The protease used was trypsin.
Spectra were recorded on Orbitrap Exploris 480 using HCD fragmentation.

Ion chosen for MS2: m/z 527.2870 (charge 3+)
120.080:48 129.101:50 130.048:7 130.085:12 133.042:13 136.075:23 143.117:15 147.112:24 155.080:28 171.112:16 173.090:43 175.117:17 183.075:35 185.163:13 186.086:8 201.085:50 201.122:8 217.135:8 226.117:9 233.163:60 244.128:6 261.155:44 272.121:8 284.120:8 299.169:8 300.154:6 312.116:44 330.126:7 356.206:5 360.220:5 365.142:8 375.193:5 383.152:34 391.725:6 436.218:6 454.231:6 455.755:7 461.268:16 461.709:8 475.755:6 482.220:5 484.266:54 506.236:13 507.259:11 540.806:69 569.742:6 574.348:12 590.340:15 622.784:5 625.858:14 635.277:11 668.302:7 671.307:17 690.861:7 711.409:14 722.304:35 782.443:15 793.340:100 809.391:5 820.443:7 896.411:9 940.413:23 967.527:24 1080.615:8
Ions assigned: 147.112 [y1] | 261.155 [y2] | 360.220 [y3] | 461.268 [y4] | 574.348 [y5] | 711.409 [y6] | 356.206 [y6++] | 782.443 [y7] | 391.725 [y7++] | 455.755 [y8++] | 967.527 [y9] | 484.266 [y9++] | 1080.615 [y10] | 540.806 [y10++] | 590.340 [y11++] | 625.858 [y12++] | 201.085 [b2] | 330.126 [b3] | 129.101 [y1-H2O] | 130.085 [y1-NH3] | 244.128 [y2-NH3] | 475.755 [y9-NH3++] | 183.075 [b2-H2O] | 312.116 [b3-H2O] | 383.152 [b4-H2O] | 482.220 [b5-H2O] | 173.090 [a2] | 143.117 [int. AV-CO] | 171.112 [int. AV] | 186.086 [int. GQ] | 201.122 [int. TV] | 272.121 [int. AEA] | 299.169 [int. LGQ] | 300.154 [int. EAV]
Potential peptides:
1) EAEAVLGQAHITVNK, 99%
Modified residues: none; Theoretical neutral mass: 1578.8366 Da; Error: +1.6 ppm; Matched intensity: 57%; Bonds covered: 13 of 14; Stretches of unproven order: E1-A2